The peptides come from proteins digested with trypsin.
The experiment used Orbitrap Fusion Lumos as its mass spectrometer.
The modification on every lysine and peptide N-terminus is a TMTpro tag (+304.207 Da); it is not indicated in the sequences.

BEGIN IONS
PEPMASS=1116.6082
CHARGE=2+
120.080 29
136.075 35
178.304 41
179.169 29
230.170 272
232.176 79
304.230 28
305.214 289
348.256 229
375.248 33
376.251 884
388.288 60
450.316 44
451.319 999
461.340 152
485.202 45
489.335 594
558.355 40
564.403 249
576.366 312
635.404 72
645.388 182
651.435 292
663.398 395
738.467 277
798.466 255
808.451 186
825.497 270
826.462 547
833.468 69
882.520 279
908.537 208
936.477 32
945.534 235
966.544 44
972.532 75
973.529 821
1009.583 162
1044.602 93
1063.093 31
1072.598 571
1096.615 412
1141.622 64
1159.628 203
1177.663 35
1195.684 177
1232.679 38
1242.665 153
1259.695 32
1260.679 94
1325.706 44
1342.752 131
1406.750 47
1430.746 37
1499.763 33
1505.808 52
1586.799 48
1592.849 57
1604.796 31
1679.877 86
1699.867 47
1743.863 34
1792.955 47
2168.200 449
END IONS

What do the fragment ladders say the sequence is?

The precursor has m/z 1116.6082 and charge 2+, which gives a neutral mass of 2231.202 Da.

y series, reading in from the C-terminus, initial value water plus a proton (19.018):
y1 451.319: +432.301 = K(+304.21)
y2 564.403: +113.084 = L/I
y3 651.435: +87.032 = S
y4 738.467: +87.032 = S
y5 825.497: +87.030 = S
y6 972.532: +147.035 = M(+15.99)
y(n) 1406.750: +434.218 = residues not identified by this step
y(n) 1743.863: +337.113 = residues not identified by this step
From the end of the y ladder to the whole peptide (MH+): 488.35 = possibly A + L/I, after taking off the terminal +304.21 (order not shown)

b ladder, read from the N-terminal end, beginning with a proton (1.007):
b1 376.251: +375.244 = A with the terminal +304.21
b2 489.335: +113.084 = L/I
b3 576.366: +87.031 = S
b4 663.398: +87.032 = S
b5 826.462: +163.064 = Y
b6 973.529: +147.067 = F
b7 1072.598: +99.069 = V
b8 1159.628: +87.030 = S
b9 1260.679: +101.051 = T

The assignment is AISSYFVSTM[Oxidation]SSSIK, and calculation gives its mass as 2231.200 Da. Caveat: nothing in these steps tells L from I.

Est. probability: 0.99
Matched peaks: imm F 120.080, imm Y 136.075, cleaved tag 305.214, a1 348.256, b1 376.251, y1 451.319, a2 461.340, internal-SSYF 485.202, b2 489.335, b3-H2O 558.355, y2 564.403, b3 576.366, a4 635.404, b4-H2O 645.388, y3 651.435, b4 663.398, y4 738.467, a5 798.466, b5-H2O 808.451, y5 825.497, b5 826.462, y6-CH4SO 908.537, a6 945.534, y6 972.532, b6 973.529, y7-CH4SO 1009.583, a7 1044.602, b7 1072.598, y8-CH4SO 1096.615, b8-H2O 1141.622, b8 1159.628, y9-CH4SO 1195.684, a9 1232.679, b9-H2O 1242.665, b9 1260.679, y10-CH4SO 1342.752, y10 1406.750, b11-CH4SO 1430.746, y11-CH4SO 1505.808, y12-CH4SO 1592.849, y13-CH4SO 1679.877, y13 1743.863, y14-CH4SO 1792.955